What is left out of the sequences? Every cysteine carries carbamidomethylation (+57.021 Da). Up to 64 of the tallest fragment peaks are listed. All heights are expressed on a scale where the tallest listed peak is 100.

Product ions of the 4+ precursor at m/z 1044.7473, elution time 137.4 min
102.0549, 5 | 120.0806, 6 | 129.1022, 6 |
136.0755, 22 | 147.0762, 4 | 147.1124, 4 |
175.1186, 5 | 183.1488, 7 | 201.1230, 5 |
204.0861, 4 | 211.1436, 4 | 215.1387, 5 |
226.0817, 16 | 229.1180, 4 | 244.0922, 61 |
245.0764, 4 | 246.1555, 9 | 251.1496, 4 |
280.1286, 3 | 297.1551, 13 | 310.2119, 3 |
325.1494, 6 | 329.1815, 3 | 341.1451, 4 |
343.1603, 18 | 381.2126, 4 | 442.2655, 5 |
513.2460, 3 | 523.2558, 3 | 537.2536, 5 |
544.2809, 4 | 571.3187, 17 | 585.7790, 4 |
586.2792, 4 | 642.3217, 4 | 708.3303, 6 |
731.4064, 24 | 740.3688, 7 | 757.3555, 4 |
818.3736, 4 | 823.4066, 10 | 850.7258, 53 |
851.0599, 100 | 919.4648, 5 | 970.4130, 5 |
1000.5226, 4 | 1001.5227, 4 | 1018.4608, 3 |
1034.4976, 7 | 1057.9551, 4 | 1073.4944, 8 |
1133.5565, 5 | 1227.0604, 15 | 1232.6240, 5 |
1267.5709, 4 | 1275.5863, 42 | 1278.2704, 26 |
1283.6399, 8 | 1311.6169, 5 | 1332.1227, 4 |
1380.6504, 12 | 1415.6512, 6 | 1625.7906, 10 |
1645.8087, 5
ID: ENVPENSRPATGYPLPPQIFNESQYRGDYDAFFEAR isolated at M+1
Chance of being right: 90%
Modifications: none
Chemical formula: C187H268N50O60
Theoretical neutral mass: 4173.9457 Da
From protein: Adapter SH3BGRL (SH3BGRL, O75368)
Taxon: Homo sapiens
Precursor neutral mass: 4174.960 Da (M+1 peak)
Order taken from the database: E1-N2, P4-Y13, P17-I19, F20-D28, Y29-D30, A31-E34
Identified fragments: 102.05 is a1, 120.08 is imm F, 136.08 is imm Y, 175.12 is y1, 183.15 is int(PL-CO), 211.14 is int(PL), 226.08 is b2-H2O, 244.09 is b2, 246.16 is y2, 325.15 is b3-H2O, 341.15 is int(PEN), 343.16 is b3, 708.33 is b13²⁺, 740.37 is y6, 818.37 is y20³⁺, 850.73 is y21³⁺, 851.06 is y21³⁺ isotope, 1018.46 is y8, 1057.96 is y17²⁺, 1227.06 is y20²⁺, 1275.59 is y21²⁺, 1278.27 is y33³⁺, 1332.12 is y22²⁺, 1380.65 is y23²⁺, 1415.65 is b13, 1625.79 is b15

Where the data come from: Sample species: Homo sapiens. The digestion used trypsin. The spectra were recorded with HCD fragmentation.